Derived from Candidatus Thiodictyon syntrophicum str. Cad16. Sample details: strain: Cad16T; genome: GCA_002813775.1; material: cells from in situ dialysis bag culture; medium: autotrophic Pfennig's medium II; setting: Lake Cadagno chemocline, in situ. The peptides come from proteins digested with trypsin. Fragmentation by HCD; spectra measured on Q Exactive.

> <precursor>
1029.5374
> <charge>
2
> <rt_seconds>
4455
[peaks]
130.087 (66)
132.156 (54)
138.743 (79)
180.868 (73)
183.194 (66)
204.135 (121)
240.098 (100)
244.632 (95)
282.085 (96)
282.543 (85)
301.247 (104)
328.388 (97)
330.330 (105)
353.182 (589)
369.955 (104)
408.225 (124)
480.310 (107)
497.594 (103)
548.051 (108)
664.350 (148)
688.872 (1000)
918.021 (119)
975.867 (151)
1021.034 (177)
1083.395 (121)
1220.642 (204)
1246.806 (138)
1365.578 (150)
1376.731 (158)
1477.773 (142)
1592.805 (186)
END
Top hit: [Gln->pyro-Glu]-QQLITDGVAGDRITAQGFGK (high, 90%)
PTMs: cyclisation to pyroglutamate on the N-terminus; Precursor error: +3.0 ppm; Protein's organism: Candidatus Thiodictyon; Neutral mass: 2057.060 Da
Interpreted peaks:
130.087 → y(1)-NH3
204.135 → y(2)
240.098 → b(2)
353.182 → b(3)
408.225 → y(4)
688.872 → y(14)++
1220.642 → y(12)
1376.731 → y(14)
1592.805 → y(16)